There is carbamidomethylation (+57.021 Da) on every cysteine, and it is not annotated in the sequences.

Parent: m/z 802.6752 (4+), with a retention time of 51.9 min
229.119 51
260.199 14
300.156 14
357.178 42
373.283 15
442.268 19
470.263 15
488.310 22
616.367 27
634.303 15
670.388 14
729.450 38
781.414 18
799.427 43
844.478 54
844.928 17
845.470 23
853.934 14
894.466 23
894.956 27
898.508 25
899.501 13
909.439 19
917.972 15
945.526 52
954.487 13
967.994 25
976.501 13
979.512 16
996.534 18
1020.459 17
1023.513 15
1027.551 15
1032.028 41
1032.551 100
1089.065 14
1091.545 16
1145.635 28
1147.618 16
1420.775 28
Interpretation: DIAGLKNSVQQFYSHVFQISTDLQDLIK (very high, 99%)
Mods: none | Monoisotopic mass: 3206.6612 Da | Share of listed intensity explained: 75% | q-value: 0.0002 | Source protein: EMILIN-2 (EMILIN2, A0A0B8RTQ8) | Position in protein: 676-703 | Precursor neutral mass: 3206.672 Da | Residues the ladder does not order: D1-I2, K6-S8, F12-H15, I27-K28
What each peak is:
229.119 51 b2
260.199 14 y2
300.156 14 b3
357.178 42 b4
373.283 15 y3
442.268 19 a5
470.263 15 b5
488.310 22 y4
616.367 27 y5
634.303 15 unassigned
670.388 14 unassigned
729.450 38 y6
781.414 18 b8-H2O
799.427 43 b8
844.478 54 y7
844.928 17 b15++
845.470 23 unassigned
853.934 14 unassigned
894.466 23 b16++
894.956 27 unassigned
898.508 25 b9
899.501 13 unassigned
909.439 19 unassigned
917.972 15 unassigned
945.526 52 y8
954.487 13 unassigned
967.994 25 b17++
976.501 13 unassigned
979.512 16 unassigned
996.534 18 unassigned
1020.459 17 unassigned
1023.513 15 b18-NH3++
1027.551 15 y17++
1032.028 41 b18++
1032.551 100 y9
1089.065 14 unassigned
1091.545 16 y18++
1145.635 28 y10
1147.618 16 unassigned
1420.775 28 y12

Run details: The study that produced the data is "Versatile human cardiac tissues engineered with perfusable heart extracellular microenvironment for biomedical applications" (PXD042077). The sample originates from Sus scrofa domesticus. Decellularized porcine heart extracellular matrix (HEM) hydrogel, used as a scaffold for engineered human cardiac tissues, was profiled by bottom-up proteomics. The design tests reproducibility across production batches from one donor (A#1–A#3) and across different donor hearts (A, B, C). The protease used was trypsin. MS instrument: Q Exactive HF | fragmentation: HCD.